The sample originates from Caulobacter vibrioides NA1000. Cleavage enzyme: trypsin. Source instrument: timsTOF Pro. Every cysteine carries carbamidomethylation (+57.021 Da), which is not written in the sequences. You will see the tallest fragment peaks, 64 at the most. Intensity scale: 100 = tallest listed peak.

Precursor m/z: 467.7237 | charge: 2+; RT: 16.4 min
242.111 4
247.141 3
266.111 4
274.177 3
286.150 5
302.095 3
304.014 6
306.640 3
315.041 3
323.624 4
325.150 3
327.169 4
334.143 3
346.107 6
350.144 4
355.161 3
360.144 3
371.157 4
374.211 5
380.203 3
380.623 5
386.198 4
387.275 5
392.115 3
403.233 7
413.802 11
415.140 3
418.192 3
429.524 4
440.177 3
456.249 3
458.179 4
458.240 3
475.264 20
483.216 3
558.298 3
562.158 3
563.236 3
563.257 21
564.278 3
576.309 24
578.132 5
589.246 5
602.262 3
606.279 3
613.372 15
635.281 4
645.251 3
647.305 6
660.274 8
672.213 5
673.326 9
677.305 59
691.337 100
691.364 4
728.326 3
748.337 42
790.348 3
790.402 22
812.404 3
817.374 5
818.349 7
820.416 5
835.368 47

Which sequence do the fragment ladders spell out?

For the precursor at m/z 467.7237 in charge state 2+, the neutral mass is 933.433 Da.

Beginning at water plus a proton (19.018), read the y ions from the C-terminus:
y ion 403.233: +384.215 = unidentified residues
y ion 563.257: +160.024 = C(+57.02)
y ion 677.305: +114.048 = N
y ion 748.337: +71.032 = A
y ion 835.368: +87.031 = S
Last y ion to whole peptide (MH+): 99.07 = V

Result: VSANC[384.215 Da], incomplete where a mass is shown.

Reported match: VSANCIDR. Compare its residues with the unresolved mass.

384.215: IDR, 384.212 by calculation
Total: 933.434 Da calculated, 933.433 Da from the precursor.

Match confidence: very high
Fragment assignments: y5 677.305 | y7 835.368 | y6 748.337 | y4 563.257 | y5-17 660.274 | y7-17 818.349 | y3 403.233 | y7-18 817.374 | y3-17 386.198 | y7^2 418.192 | b4-17 355.161